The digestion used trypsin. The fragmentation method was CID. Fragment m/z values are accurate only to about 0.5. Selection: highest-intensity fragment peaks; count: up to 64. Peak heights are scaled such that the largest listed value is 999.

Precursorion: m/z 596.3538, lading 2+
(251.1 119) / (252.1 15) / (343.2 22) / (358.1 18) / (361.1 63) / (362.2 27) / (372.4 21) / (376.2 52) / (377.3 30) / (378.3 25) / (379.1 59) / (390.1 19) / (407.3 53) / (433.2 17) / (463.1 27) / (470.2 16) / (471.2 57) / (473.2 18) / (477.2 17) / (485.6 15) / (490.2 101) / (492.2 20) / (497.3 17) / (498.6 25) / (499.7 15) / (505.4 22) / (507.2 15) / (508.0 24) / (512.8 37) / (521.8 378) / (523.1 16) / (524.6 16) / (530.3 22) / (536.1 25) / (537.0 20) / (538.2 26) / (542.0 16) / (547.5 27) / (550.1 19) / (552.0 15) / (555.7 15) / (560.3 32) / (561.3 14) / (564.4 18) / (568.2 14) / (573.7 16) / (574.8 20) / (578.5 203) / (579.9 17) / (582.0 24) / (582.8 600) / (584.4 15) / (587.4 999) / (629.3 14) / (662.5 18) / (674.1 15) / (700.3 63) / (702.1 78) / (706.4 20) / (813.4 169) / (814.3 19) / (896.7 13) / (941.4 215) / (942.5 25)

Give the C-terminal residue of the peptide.
Methionine (M)

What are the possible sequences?
(+229.16)-LFPLIQTM, firm, 99%

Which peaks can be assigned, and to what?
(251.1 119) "y2" / (252.1 15) "unknown" / (343.2 22) "b1" / (358.1 18) "unknown" / (361.1 63) "y3-H2O" / (362.2 27) "unknown" / (372.4 21) "unknown" / (376.2 52) "unknown" / (377.3 30) "unknown" / (378.3 25) "unknown" / (379.1 59) "y3" / (390.1 19) "unknown" / (407.3 53) "unknown" / (433.2 17) "unknown" / (463.1 27) "unknown" / (470.2 16) "unknown" / (471.2 57) "unknown" / (473.2 18) "unknown" / (477.2 17) "unknown" / (485.6 15) "unknown" / (490.2 101) "b2" / (492.2 20) "y4" / (497.3 17) "unknown" / (498.6 25) "unknown" / (499.7 15) "unknown" / (505.4 22) "unknown" / (507.2 15) "unknown" / (508.0 24) "unknown" / (512.8 37) "unknown" / (521.8 378) "unknown" / (523.1 16) "unknown" / (524.6 16) "unknown" / (530.3 22) "unknown" / (536.1 25) "unknown" / (537.0 20) "unknown" / (538.2 26) "unknown" / (542.0 16) "unknown" / (547.5 27) "unknown" / (550.1 19) "unknown" / (552.0 15) "unknown" / (555.7 15) "unknown" / (560.3 32) "unknown" / (561.3 14) "unknown" / (564.4 18) "unknown" / (568.2 14) "unknown" / (573.7 16) "unknown" / (574.8 20) "unknown" / (578.5 203) "unknown" / (579.9 17) "unknown" / (582.0 24) "unknown" / (582.8 600) "unknown" / (584.4 15) "unknown" / (587.4 999) "p-H2O++" / (629.3 14) "unknown" / (662.5 18) "unknown" / (674.1 15) "unknown" / (700.3 63) "b4" / (702.1 78) "y6" / (706.4 20) "unknown" / (813.4 169) "b5" / (814.3 19) "b5 iso1" / (896.7 13) "unknown" / (941.4 215) "b6" / (942.5 25) "b6 iso1"

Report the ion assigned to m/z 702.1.
At m/z 702.1 the ion is y6, which denotes the last 6 residues (PLIQTM), charge 1+.

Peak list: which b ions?
b1, b2, b4, b5 and b6.

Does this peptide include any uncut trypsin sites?
Zero.

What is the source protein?
Polyadenylate-binding protein 4 (PABPC4, Q13310), residues 575 to 582.